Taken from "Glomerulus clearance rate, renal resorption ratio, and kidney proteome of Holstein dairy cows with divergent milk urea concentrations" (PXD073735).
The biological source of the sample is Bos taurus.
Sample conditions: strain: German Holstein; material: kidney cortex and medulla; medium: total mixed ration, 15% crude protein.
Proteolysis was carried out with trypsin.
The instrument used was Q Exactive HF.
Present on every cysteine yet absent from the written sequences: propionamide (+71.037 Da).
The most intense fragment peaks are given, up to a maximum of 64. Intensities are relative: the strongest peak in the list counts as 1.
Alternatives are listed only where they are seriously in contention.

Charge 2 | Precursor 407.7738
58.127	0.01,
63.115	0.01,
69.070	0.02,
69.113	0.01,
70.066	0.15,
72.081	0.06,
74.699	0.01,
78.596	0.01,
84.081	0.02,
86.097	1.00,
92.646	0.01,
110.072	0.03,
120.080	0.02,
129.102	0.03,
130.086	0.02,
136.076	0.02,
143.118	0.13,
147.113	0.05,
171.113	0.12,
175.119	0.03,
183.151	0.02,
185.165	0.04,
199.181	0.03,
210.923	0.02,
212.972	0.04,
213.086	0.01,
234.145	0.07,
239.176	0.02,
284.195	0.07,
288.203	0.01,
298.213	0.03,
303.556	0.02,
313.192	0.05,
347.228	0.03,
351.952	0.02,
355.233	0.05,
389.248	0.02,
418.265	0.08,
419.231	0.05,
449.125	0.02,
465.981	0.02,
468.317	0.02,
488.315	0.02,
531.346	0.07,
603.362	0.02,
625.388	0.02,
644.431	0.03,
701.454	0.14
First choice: IGLIALSK - 99%
Theoretical neutral mass: 813.5324 Da
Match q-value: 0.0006
Protein match: Utrophin (UTRN, A0AAA9TJR2)
Residues: 2963-2970
Protein's organism: Bos taurus
Residues the ladder does not order: none
Peak assignments: 84.081 is Imm-K-NH3; 86.097 is Imm-L/I; 129.102 is y1-H2O; 130.086 is y1-NH3; 143.118 is a2; 147.113 is y1; 171.113 is b2; 234.145 is y2; 284.195 is b3; 298.213 is LIA internal; 347.228 is y3; 355.233 is GLIA internal; 418.265 is y4; 468.317 is b5; 531.346 is y5; 644.431 is y6; 701.454 is y7